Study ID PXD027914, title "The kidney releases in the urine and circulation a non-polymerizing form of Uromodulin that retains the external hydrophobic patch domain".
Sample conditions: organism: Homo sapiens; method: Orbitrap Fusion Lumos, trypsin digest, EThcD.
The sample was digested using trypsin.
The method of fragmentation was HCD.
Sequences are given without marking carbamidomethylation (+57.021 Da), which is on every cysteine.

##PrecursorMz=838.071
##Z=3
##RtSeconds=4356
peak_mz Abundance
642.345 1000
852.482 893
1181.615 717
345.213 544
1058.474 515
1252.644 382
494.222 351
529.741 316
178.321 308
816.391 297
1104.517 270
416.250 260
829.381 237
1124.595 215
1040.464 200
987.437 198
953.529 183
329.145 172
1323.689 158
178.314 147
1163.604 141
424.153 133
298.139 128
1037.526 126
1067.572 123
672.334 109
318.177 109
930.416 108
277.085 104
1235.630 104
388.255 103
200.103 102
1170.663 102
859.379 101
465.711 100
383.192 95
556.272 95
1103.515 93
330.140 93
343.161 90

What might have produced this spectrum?
QAEVQSSEAGAMAAGGNTPLPEAPTK
Reliability: near certain

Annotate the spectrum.
345.213	y3
416.250	y4
642.345	y6
852.482	y8
953.529	y9
1067.572	y10
1124.595	y11
1181.615	y12
1252.644	y13
1323.689	y14
200.103	b2
329.145	b3
556.272	b5
859.379	b8
930.416	b9
987.437	b10
1058.474	b11
1163.604	y12-H2O
1235.630	y13-NH3
1040.464	b11-H2O
298.139	int(PEA)
330.140	int(GGNT)

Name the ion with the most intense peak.
Ion y6 is the peak at m/z 642.345: the last 6 residues (PEAPTK), charge 1+.

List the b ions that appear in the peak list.
b2, b3, b5, b8, b9, b10 and b11.

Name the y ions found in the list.
y3, y4, y6, y8, y9, y10, y11, y12, y13 and y14.